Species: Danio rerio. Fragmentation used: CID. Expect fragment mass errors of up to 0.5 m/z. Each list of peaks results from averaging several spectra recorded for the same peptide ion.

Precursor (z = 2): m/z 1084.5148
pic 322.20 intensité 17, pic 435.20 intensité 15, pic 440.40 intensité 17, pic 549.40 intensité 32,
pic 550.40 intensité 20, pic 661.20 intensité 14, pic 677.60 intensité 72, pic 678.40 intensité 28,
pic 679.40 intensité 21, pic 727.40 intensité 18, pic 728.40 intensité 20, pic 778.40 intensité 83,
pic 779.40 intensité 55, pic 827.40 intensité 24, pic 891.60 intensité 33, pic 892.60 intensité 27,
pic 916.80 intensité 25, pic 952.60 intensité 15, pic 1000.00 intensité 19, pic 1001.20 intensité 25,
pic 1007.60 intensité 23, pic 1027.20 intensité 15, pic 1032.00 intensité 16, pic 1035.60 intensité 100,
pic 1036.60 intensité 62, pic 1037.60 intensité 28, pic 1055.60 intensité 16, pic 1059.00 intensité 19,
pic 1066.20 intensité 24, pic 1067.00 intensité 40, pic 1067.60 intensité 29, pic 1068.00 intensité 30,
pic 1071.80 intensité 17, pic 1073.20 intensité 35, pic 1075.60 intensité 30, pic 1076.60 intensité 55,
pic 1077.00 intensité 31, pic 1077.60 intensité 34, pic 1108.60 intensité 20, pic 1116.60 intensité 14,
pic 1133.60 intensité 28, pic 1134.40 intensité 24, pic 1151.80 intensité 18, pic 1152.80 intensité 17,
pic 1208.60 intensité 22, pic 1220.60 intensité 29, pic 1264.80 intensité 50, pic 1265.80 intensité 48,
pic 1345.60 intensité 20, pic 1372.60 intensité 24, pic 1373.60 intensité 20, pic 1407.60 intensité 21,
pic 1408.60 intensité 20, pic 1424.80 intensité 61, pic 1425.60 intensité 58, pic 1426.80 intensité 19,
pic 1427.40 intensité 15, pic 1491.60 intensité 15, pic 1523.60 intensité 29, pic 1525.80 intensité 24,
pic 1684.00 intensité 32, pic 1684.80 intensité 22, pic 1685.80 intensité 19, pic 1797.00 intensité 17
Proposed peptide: GISNLC[+57.0215]VC[+57.0215]GGDGSLTGANIFR
P(correct): 0.99
Molecular formula: C89H146N28O31S2
Intensity explained: 47%
Backbone bonds with an ion: 12 of 20
Order not shown by the fragments: G1-N4, G9-D11, G12-S13, G16-A17, F20-R21
Fragment matches: 322.20 (y2+) | 435.20 (y3+) | 549.40 (y4+) | 677.60 (y6+) | 678.40 (y6+ M+1) | 727.40 (b7-NH3+) | 778.40 (y7+) | 891.60 (y8+) | 1035.60 (y10+) | 1036.60 (y10+ M+1) | 1075.60 (prec-H2O++) | 1116.60 (b11-NH3+) | 1133.60 (b11+) | 1134.40 (b11+ M+1) | 1264.80 (y13+) | 1265.80 (y13+ M+1) | 1372.60 (b14-H2O+) | 1373.60 (b14-H2O+ M+1) | 1424.80 (y14+) | 1491.60 (b15+) | 1523.60 (y15+) | 1684.00 (y16+) | 1684.80 (y16+ M+1) | 1797.00 (y17+)